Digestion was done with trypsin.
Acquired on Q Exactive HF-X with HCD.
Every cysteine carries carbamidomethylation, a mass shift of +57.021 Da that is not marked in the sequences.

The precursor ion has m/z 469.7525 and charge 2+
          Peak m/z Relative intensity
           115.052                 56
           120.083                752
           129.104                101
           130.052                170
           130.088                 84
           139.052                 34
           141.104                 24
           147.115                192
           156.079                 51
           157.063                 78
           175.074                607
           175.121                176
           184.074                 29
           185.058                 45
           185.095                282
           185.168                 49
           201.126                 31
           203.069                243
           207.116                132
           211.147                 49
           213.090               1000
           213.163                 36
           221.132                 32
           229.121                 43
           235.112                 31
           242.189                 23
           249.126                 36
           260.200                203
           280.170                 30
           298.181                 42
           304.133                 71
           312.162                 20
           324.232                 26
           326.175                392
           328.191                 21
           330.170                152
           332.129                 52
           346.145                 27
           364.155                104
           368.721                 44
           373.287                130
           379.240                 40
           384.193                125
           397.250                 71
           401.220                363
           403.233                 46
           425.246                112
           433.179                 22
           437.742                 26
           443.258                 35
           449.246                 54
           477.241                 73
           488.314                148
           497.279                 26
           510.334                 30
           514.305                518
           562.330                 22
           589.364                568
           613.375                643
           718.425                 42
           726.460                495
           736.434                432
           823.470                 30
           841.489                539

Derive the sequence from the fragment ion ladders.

Taking the precursor at m/z 469.7525 with its charge of 2+, we get a neutral mass of 937.490 Da.

y series, reading in from the C-terminus, initial value water plus a proton (19.018):
y1 147.115: +128.097 = K
y2 260.200: +113.085 = L/I
y3 373.287: +113.087 = L/I
y4 488.314: +115.027 = D
y5 589.364: +101.050 = T
y6 736.434: +147.070 = F
y7 823.470: +87.036 = S
Intact peptide (MH+) less the final y ion: 115.03 = D

The matched peptide reads DSFTDLLK and has a calculated mass of 937.476 Da. Caveat: nothing in these steps tells L from I.

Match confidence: very high
Ions assigned: [(120.083, "Imm-F"), (129.104, "y1-H2O"), (130.088, "y1-NH3"), (147.115, "y1"), (175.074, "a2"), (185.058, "b2-H2O"), (203.069, "b2"), (242.189, "y2-H2O"), (260.200, "y2"), (312.162, "int(TDL-H2O)"), (330.170, "int(TDL)"), (332.129, "b3-H2O"), (346.145, "int(FTD-H2O)"), (364.155, "int(FTD)"), (368.721, "y6++"), (373.287, "y3"), (403.233, "y7-H2O++"), (433.179, "b4-H2O"), (443.258, "int(TDLL)"), (477.241, "int(FTDL)"), (488.314, "y4"), (589.364, "y5"), (718.425, "y6-H2O"), (736.434, "y6"), (823.470, "y7")]